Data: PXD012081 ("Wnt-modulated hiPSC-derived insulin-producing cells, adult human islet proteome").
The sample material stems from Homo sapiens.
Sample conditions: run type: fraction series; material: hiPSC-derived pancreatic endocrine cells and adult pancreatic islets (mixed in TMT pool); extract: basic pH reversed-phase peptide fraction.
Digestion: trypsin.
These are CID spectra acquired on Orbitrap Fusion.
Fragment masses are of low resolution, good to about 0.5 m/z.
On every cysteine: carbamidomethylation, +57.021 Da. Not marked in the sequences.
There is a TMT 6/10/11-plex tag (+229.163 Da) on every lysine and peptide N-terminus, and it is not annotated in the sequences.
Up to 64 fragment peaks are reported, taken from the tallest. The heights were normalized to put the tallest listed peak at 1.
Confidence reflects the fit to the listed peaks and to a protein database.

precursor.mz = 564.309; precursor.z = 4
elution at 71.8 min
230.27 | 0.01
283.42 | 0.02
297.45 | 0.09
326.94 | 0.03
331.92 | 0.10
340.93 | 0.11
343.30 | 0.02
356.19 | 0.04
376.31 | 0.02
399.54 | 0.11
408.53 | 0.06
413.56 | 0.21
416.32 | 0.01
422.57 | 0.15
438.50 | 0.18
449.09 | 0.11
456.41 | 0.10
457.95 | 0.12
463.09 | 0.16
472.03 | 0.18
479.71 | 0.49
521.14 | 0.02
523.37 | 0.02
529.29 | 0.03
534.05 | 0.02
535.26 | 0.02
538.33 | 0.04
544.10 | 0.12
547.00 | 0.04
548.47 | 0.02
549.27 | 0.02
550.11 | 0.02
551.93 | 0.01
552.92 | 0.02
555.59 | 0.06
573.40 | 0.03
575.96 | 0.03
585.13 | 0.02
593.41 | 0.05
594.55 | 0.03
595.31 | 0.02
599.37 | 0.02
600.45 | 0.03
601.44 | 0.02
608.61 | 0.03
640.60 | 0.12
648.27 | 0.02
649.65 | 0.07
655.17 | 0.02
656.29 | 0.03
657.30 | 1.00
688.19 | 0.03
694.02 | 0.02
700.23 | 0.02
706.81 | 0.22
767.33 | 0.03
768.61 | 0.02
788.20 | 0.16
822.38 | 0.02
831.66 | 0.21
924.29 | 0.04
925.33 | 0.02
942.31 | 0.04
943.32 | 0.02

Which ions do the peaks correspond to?
* 297.45 = b3 2+
* 340.93 = b4 2+
* 343.30 = b1
* 422.57 = b5 2+ or y7 2+
* 438.50 = y11 3+ or b2-H2O
* 456.41 = b2
* 472.03 = b6 2+
* 479.71 = y8 2+
* 544.10 = y9 2+
* 573.40 = y5
* 585.13 = b8 2+
* 593.41 = b3
* 608.61 = y10 2+
* 640.60 = b9-H2O 2+
* 649.65 = b9 2+
* 657.30 = y11 2+
* 688.19 = y6
* 706.81 = y12 2+
* 788.20 = y13 2+
* 831.66 = y14 2+

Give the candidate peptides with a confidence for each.
ILHSYVPEEIRDGNQVR 0.99

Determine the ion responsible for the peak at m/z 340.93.
You are looking at b4 2+ at m/z 340.93, which corresponds to the first 4 residues (ILHS), charge 2+.

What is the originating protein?
5-cytosine rRNA methyltransferase NSUN4 (NSUN4, Q96CB9), residues 216 to 232.

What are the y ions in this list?
y5, y6, y8, y9, y10, y11, y12, y13 and y14.